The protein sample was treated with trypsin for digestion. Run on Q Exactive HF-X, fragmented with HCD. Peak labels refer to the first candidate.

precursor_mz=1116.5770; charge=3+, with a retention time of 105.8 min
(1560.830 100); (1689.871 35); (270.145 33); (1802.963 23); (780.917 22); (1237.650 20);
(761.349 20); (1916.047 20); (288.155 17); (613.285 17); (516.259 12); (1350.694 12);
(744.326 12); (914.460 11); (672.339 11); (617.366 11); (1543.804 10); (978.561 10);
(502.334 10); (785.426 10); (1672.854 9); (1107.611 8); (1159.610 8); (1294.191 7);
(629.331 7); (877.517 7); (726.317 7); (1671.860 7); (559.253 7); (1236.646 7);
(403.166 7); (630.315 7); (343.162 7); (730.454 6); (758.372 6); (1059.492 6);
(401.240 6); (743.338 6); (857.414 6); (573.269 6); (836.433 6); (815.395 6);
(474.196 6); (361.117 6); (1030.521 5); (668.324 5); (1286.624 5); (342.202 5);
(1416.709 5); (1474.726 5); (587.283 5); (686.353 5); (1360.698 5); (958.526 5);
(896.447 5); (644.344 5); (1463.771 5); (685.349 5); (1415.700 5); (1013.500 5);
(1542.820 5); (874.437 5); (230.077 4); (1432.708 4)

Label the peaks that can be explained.
  230.077 int(DN)
  270.145 b3-H2O
  288.155 b3
  342.202 int(LLD)
  343.162 int(LDN)
  361.117 int(DNM)
  401.240 b4
  403.166 int(VGDM)
  502.334 y4
  516.259 b5
  613.285 b6-NH3
  617.366 y5
  630.315 b6
  730.454 y6
  743.338 b7-H2O
  744.326 b7-NH3
  761.349 b7
  780.917 y13++
  836.433 y14-H2O++
  857.414 b8-NH3
  874.437 b8
  877.517 y7
  958.526 y16++
  978.561 y8
  1013.500 b10-NH3
  1030.521 b10
  1107.611 y9
  1159.610 y20++
  1236.646 y10
  1237.650 y22++
  1294.191 y23++
  1350.694 y11
  1416.709 y25++
  1432.708 b14
  1463.771 y12
  1542.820 y13-H2O
  1543.804 y13-NH3
  1560.830 y13
  1671.860 y14-H2O
  1672.854 y14-NH3
  1689.871 y14
  1802.963 y15
  1916.047 y16

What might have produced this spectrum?
SSLLDNMIGVGDMVLLEPLNEETFIDNLKK
Conf.: secure

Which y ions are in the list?
y4, y5, y6, y7, y8, y9, y10, y11, y12, y13, y14, y15, y16, y20, y22, y23 and y25.

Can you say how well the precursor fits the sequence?
theoretical_mz=1116.5753; error=+1.5 ppm.